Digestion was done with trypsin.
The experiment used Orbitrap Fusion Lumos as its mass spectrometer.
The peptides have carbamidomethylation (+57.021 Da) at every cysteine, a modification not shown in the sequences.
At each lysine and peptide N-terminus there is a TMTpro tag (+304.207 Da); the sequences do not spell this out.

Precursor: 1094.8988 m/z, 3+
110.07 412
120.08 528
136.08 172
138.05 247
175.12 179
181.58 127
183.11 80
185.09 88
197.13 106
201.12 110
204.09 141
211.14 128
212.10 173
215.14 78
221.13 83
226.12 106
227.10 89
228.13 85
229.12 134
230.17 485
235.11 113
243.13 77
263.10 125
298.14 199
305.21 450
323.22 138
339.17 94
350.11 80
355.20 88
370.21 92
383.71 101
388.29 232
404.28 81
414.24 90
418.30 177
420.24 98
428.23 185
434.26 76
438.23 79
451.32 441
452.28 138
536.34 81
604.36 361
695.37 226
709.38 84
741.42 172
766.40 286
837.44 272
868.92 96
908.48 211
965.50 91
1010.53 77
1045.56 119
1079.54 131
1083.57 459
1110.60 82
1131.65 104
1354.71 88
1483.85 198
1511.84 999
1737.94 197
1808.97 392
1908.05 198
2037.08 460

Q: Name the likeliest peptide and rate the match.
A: FENAAAGNKPEAVEVTFADFDGVLY, firm

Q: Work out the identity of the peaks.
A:
- 452.28: b1
- 695.37: b3
- 766.40: b4
- 837.44: b5
- 908.48: b6
- 965.50: b7
- 1079.54: b8
- 1511.84: b9
- 1737.94: b11
- 1808.97: b12
- 1908.05: b13
- 2037.08: b14
- 1010.53: b14-NH3(2+)
- 1483.85: a9
- 298.14: internal PEA
- 120.08: imm(F)
- 136.08: imm(Y)
- 305.21: cleaved tag

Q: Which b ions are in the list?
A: b1, b3, b4, b5, b6, b7, b8, b9, b11, b12, b13 and b14.